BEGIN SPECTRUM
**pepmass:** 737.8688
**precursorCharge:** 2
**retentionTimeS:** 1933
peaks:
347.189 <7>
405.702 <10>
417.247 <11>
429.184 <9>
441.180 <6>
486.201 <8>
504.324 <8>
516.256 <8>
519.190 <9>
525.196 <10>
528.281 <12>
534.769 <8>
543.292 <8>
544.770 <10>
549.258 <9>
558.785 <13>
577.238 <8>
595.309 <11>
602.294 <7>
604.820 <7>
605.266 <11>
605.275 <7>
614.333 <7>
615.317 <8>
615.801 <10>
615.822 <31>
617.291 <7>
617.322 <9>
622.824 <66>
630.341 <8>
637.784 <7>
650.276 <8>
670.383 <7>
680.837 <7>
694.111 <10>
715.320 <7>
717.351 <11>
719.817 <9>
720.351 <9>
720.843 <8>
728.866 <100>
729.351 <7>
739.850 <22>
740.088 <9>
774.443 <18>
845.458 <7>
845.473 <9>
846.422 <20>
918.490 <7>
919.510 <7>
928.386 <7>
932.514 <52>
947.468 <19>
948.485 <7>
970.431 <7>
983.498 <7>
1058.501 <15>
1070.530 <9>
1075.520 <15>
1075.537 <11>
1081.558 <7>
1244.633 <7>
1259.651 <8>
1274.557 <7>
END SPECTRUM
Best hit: QSALQTQIEAEEK 0.99
Modified residues: none; Calculated mass: 1473.7311 Da; Matched intensity: 26%; Bonds covered: 6 of 12; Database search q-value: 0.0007; Protein's organism: Candidatus Lokiarchaeum; Measured neutral mass: 1473.723 Da
Peak labels: b5 528.281, y5 605.275, prec-H2O++ 728.866, prec-NH3++ 729.351, y7 846.422, y8 947.468, y9-NH3 1058.501, b10 1070.530, y9 1075.520, y11 1259.651

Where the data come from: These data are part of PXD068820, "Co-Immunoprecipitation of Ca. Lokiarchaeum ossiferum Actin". Source organism: Candidatus Lokiarchaeum ossiferum. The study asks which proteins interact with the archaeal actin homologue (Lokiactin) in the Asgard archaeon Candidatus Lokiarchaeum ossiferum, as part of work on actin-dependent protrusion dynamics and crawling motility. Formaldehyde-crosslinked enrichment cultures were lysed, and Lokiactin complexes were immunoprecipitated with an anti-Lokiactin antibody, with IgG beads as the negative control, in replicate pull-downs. Mild formaldehyde crosslinking, detergent lysis, anti-Lokiactin or IgG magnetic-bead IP; on-bead LysC/trypsin digestion, C18 StageTips; nanoLC (Aurora C18, 60 min gradient) on timsTOF HT in DDA-PASEF mode; FragPipe label-free quantification. The protein sample was treated with trypsin for digestion. The instrument in this experiment was timsTOF HT.